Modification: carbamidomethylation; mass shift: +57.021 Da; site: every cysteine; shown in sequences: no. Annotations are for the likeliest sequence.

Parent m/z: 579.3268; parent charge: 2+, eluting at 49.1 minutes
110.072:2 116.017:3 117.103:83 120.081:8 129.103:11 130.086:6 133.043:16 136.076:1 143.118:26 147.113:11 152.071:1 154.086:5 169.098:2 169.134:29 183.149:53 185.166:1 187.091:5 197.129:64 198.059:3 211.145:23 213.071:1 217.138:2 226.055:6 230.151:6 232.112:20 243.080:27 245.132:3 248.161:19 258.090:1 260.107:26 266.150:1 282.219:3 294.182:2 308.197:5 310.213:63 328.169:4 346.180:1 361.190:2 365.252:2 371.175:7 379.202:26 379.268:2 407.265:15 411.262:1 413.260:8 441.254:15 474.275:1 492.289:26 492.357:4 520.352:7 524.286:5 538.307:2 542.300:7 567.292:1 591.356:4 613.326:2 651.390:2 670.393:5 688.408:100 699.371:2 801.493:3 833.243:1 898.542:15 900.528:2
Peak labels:
| m/z | ion |
|---|---|
| 147.11 | y1 |
| 248.16 | y2 |
| 379.20 | y3 |
| 492.29 | y4 |
| 591.36 | y5 |
| 688.41 | y6 |
| 801.49 | y7 |
| 898.54 | y8 |
| 260.11 | b2 |
| 567.29 | b5 |
| 129.10 | y1-H2O |
| 130.09 | y1-NH3 |
| 230.15 | y2-H2O |
| 361.19 | y3-H2O |
| 474.28 | y4-H2O |
| 670.39 | y6-H2O |
| 232.11 | a2 |
| 308.20 | internal-PIP |
| 310.21 | internal-IPV |
| 328.17 | internal-IMT-H2O |
| 346.18 | internal-IMT |
| 371.18 | internal-CPI |
| 407.27 | internal-PIPV |
| 441.25 | internal-PVIM |
| 520.35 | internal-PIPVI |
| 542.30 | internal-PVIMT |
| 651.39 | internal-PIPVIM |
| 133.04 | C(cam) immonium |
Match: VCPIPVIMTK
Probability: 0.99
Modified residues: only the fixed ones
Precursor error: +3.6 ppm
Intensity explained: 52%
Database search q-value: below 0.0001
Protein: Selenium metabolism protein YedF (HMPREF9195_00115, A0AA87TG10)
Neutral mass: 1156.639 Da
Residues the ladder does not order: V1-C2

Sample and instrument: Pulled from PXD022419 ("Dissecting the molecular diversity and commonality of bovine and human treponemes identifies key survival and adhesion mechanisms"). Cleaved with trypsin. MS/MS acquired on Q Exactive.